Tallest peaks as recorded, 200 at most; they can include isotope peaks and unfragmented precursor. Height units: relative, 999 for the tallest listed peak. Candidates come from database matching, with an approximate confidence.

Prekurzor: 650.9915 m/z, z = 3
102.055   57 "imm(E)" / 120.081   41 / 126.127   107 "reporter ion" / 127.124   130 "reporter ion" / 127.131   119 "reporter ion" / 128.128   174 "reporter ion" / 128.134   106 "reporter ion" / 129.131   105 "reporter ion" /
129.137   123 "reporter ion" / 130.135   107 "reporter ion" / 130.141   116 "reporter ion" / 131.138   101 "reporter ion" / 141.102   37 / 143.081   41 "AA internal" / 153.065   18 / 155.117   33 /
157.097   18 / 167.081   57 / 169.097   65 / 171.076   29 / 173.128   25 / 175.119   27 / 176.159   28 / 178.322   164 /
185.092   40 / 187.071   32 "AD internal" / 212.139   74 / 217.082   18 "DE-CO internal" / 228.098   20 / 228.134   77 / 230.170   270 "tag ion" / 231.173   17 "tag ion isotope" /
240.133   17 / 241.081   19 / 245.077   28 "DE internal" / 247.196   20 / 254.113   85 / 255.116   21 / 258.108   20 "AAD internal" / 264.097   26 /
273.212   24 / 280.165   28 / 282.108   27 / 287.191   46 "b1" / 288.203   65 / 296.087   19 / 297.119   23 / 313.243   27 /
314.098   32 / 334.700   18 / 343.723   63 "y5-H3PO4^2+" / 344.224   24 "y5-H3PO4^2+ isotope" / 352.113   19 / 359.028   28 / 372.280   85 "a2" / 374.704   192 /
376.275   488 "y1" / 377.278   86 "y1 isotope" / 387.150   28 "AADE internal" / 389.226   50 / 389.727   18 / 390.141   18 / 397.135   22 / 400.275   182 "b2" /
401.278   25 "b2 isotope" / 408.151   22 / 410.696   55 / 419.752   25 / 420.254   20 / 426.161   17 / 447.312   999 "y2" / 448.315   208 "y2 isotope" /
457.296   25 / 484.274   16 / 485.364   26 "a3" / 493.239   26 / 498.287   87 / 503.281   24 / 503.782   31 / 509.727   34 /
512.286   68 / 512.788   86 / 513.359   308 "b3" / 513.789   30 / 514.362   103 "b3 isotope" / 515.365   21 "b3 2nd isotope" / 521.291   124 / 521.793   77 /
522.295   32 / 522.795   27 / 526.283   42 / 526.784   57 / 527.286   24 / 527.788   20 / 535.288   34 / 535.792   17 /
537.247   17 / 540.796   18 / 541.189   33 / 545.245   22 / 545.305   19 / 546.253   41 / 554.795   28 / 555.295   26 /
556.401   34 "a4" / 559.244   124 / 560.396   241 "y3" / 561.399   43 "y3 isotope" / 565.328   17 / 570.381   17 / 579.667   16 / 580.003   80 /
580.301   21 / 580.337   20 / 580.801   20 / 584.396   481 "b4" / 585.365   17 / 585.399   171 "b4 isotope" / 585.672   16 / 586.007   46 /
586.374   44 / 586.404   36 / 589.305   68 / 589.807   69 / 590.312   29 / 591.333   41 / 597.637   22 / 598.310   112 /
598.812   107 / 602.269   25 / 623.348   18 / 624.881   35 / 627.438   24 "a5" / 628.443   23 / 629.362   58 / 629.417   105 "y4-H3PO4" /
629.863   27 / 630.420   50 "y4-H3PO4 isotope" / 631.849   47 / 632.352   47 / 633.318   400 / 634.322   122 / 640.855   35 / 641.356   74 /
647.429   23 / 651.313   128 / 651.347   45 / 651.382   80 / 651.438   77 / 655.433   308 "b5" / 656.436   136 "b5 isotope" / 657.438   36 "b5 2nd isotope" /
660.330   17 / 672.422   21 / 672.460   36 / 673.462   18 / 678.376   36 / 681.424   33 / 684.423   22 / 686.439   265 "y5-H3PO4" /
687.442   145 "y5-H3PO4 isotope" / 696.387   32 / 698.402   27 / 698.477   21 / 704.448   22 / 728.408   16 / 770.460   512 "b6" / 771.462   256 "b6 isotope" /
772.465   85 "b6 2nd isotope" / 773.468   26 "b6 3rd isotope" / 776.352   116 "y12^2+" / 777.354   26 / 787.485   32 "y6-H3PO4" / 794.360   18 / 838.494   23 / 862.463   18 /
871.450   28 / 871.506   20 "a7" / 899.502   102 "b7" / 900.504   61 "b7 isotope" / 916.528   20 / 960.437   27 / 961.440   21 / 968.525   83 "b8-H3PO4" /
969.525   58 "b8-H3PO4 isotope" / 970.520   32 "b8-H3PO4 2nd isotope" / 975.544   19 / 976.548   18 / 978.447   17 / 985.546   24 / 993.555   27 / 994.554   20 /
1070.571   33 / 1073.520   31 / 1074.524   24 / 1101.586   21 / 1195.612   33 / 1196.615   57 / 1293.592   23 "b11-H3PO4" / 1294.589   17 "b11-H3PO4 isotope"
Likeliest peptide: [TMT6plex]-GILAADES[Phospho]TGS[Phospho]IAK[TMT6plex] (95%)
Modifications: a TMT 6/10/11-plex tag on the N-terminus, phosphorylation on S8, phosphorylation on S11 and a TMT 6/10/11-plex tag on K14
Error: +0.5 ppm
Explained intensity: 58%
Observed mass: 1949.953 Da

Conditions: Taxonomy: Mus musculus. Sample details: strain: C57BL/6J; material: quadriceps muscle; extract: TiO2 phosphopeptide enrichment (acetyl-lysine flow-through); sex: female; mixed groups: young, aged, aged + Corylin, pooled reference. Enzyme used for proteolysis: trypsin. Instrument for these spectra: Orbitrap Fusion Lumos.